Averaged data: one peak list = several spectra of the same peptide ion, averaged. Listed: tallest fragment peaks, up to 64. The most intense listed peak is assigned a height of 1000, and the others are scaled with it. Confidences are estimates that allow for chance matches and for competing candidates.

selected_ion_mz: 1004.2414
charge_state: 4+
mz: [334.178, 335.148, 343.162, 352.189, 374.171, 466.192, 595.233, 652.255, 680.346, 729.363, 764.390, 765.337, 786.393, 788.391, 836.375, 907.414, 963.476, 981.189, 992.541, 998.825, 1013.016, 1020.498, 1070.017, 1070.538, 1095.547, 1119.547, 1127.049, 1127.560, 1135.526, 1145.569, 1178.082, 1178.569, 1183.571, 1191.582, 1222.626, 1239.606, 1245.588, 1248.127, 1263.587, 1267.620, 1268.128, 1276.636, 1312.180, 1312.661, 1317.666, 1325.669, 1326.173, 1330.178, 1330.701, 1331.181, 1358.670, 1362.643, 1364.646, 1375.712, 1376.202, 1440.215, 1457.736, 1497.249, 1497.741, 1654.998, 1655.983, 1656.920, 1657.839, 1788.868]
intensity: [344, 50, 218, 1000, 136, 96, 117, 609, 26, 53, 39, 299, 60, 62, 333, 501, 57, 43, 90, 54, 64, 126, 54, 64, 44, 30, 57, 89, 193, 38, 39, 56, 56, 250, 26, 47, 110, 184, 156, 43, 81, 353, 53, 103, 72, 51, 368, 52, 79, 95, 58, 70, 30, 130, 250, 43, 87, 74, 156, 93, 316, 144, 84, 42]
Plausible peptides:
- ELEAAMRDDTILVSIMHVN(deam)NEIGVVQDIAAIGEMC(cam)R, probability 50%
- ELEAAMRDDTILVSIMHVNN(deam)EIGVVQDIAAIGEMC(cam)R, probability 50%
Positional isomers that this scan does not fully resolve.
Fragment ions under the best match: 335.15 = y2 | 466.19 = y3 | 595.23 = y4 | 652.26 = y5 | 765.34 = y6 | 836.38 = y7 | 907.41 = y8 | 1020.50 = y9 | 1135.53 = y10 | 1263.59 = y11 | 1362.64 = y12 | 786.39 = y21^3 | 1245.59 = b11 | 1358.67 = b12 | 1457.74 = b13 | 729.36 = b13^2 | 1657.84 = b15 | 1788.87 = b16 | 963.48 = b17^2 | 1013.02 = b18^2 | 1070.54 = b19^2 | 1127.56 = b20^2 | 1376.20 = b25^2 | 1440.22 = b26^2 | 1497.74 = b27^2 | 998.83 = b27^3 | 1183.57 = b33^3 | 374.17 = y6-H2O^2 | 764.39 = b14-NH3^2 | 1239.61 = b22-H2O^2 | 1268.13 = b23-H2O^2 | 1317.67 = b24-H2O^2 | 343.16 = int VQD

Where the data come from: The sample was taken from Escherichia coli. Fragmentation by HCD.